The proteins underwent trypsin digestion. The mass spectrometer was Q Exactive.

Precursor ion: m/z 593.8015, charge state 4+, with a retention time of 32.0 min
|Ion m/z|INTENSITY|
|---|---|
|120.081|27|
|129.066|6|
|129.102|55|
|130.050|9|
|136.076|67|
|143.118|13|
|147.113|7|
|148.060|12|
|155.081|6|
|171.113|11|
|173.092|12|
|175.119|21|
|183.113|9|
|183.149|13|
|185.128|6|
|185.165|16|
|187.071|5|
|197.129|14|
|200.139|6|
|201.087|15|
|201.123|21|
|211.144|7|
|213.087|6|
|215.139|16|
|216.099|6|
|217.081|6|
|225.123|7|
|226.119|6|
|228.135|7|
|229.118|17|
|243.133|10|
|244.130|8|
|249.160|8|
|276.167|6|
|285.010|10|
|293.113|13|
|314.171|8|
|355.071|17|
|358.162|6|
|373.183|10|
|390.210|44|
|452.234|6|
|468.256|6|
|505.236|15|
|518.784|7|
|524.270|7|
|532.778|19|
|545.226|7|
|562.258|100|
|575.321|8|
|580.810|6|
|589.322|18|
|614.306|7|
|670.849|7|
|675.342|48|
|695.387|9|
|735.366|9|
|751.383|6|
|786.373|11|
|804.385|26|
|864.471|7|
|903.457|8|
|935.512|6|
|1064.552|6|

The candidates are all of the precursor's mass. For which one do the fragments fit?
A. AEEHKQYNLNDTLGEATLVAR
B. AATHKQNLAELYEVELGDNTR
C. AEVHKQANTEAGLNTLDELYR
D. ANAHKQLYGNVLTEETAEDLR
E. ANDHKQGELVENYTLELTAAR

Choice B (AATHKQNLAELYEVELGDNTR). Matches (b and y ions) = 2 for A, 19 for B, 3 for C, 2 for D and 1 for E.

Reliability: near certain
Labelled peaks: y1 at 175.119; y2 at 276.167; y3 at 390.210; y4 at 505.236; y5 at 562.258; y6 at 675.342; y7 at 804.385; y8 at 903.457; y8++ at 452.234; b3 at 244.130; b7 at 751.383; b8 at 864.471; b9 at 935.512; b9++ at 468.256; b10 at 1064.552; b10++ at 532.778; b11++ at 589.322; b12++ at 670.849; b13++ at 735.366; y3-NH3 at 373.183; y5-NH3 at 545.226; y7-H2O at 786.373; b3-H2O at 226.119; b10-NH3++ at 524.270; b11-NH3++ at 580.810; internal LG-CO at 143.118; internal AT-H2O at 155.081; internal LG at 171.113; internal AT at 173.092; internal LA at 185.128; internal NL-CO at 200.139; internal AE at 201.087; internal EV-CO at 201.123; internal EL-CO at 215.139; internal NT at 216.099; internal EL-H2O at 225.123; internal NL at 228.135; internal EV at 229.118; internal EL at 243.133; internal YE at 293.113; internal LAE at 314.171; internal EVE at 358.162; Imm-Y at 136.076